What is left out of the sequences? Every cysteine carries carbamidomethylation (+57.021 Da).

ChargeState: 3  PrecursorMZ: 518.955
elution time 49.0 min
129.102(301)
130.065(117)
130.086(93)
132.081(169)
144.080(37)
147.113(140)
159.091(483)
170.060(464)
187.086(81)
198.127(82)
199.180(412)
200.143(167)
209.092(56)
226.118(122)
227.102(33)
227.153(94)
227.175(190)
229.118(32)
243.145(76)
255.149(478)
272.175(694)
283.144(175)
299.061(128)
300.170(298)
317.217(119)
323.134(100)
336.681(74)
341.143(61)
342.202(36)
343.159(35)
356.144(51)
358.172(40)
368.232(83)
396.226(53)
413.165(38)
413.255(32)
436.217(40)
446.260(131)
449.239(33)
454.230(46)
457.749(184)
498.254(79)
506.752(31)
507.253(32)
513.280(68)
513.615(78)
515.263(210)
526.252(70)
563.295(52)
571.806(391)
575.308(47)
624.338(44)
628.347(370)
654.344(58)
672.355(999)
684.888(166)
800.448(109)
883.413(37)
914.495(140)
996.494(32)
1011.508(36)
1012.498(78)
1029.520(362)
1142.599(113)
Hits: {"WLIIN(deam)NKPEEGLK": 0.99}
Modified residues: deamidation on N5
Formula: C72H115N17O21
Calculated mass: 1553.8453 Da
Explained intensity: 73%
Assigned peaks:
y1-H2O: 129.10
y1-NH3: 130.09
y1: 147.11
W immonium: 159.09
int LI-CO: 199.18
int PE-H2O: 209.09
int PE: 227.10
int LI: 227.18
int IN(deam): 229.12
int NK: 243.15
a2: 272.18
b2: 300.17
y3: 317.22
y6^2: 336.68
int IIN(deam): 342.20
int IN(deam)N: 343.16
int PEE: 356.14
int N(deam)NK: 358.17
int PEEG: 413.17
b3: 413.26
y4: 446.26
y8-NH3^2: 449.24
y8^2: 457.75
y9-NH3^2: 506.75
y9-NH3^2 13C: 507.25
p-NH3^3: 513.28
p-NH3^3 13C: 513.62
y9^2: 515.26
int PEEGL: 526.25
y10-NH3^2: 563.30
y10^2: 571.81
y5: 575.31
b5-NH3: 624.34
y11^2: 628.35
y6-H2O: 654.34
y6: 672.36
y12^2: 684.89
y7: 800.45
y8: 914.50
y9-H2O: 1011.51
y9-NH3: 1012.50
y9: 1029.52
y10: 1142.60

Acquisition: The biological material was derived from Homo sapiens. Enzyme used for proteolysis: trypsin. The technique used to fragment the peptides was HCD.